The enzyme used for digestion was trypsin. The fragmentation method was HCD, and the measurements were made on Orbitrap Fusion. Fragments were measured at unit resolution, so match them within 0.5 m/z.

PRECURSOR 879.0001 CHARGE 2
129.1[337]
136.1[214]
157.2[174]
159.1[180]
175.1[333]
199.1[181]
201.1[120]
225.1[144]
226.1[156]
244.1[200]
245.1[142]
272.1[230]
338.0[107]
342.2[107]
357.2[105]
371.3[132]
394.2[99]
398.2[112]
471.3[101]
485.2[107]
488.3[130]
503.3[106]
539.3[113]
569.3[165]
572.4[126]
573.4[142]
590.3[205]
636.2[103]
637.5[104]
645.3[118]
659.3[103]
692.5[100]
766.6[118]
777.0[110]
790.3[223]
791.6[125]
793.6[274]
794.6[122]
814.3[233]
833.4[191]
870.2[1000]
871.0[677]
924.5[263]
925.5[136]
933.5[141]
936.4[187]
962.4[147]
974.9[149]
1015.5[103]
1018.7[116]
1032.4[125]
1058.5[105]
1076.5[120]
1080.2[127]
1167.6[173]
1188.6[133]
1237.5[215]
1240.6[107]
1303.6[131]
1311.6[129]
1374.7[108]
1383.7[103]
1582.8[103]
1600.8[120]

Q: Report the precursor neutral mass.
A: Using (m/z − 1.00728) × 2, the mass is 1755.986 Da.

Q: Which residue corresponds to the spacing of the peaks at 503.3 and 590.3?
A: For a gap of 87.0, the match is serine (S), with residue mass 87.0.

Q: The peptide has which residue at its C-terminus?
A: R, arginine.

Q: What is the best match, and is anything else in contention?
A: RILSVLLENESGALSR, 99%

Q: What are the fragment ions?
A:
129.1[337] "a1"
136.1[214] "unassigned"
157.2[174] "y1-H2O"
159.1[180] "unassigned"
175.1[333] "y1"
199.1[181] "unassigned"
201.1[120] "unassigned"
225.1[144] "unassigned"
226.1[156] "unassigned"
244.1[200] "y2-H2O"
245.1[142] "unassigned"
272.1[230] "unassigned"
338.0[107] "unassigned"
342.2[107] "unassigned"
357.2[105] "y3-H2O"
371.3[132] "unassigned"
394.2[99] "unassigned"
398.2[112] "unassigned"
471.3[101] "unassigned"
485.2[107] "unassigned"
488.3[130] "unassigned"
503.3[106] "y5"
539.3[113] "unassigned"
569.3[165] "b5"
572.4[126] "y6-H2O"
573.4[142] "unassigned"
590.3[205] "y6"
636.2[103] "unassigned"
637.5[104] "unassigned"
645.3[118] "unassigned"
659.3[103] "unassigned"
692.5[100] "unassigned"
766.6[118] "unassigned"
777.0[110] "unassigned"
790.3[223] "unassigned"
791.6[125] "unassigned"
793.6[274] "unassigned"
794.6[122] "unassigned"
814.3[233] "unassigned"
833.4[191] "y8"
870.2[1000] "p-H2O(2+)"
871.0[677] "p-NH3(2+)"
924.5[263] "b8"
925.5[136] "b8 isotope"
933.5[141] "unassigned"
936.4[187] "unassigned"
962.4[147] "y9"
974.9[149] "unassigned"
1015.5[103] "unassigned"
1018.7[116] "unassigned"
1032.4[125] "unassigned"
1058.5[105] "y10-NH3"
1076.5[120] "unassigned"
1080.2[127] "unassigned"
1167.6[173] "b10"
1188.6[133] "y11"
1237.5[215] "unassigned"
1240.6[107] "unassigned"
1303.6[131] "unassigned"
1311.6[129] "b12"
1374.7[108] "y13"
1383.7[103] "unassigned"
1582.8[103] "b15"
1600.8[120] "y15"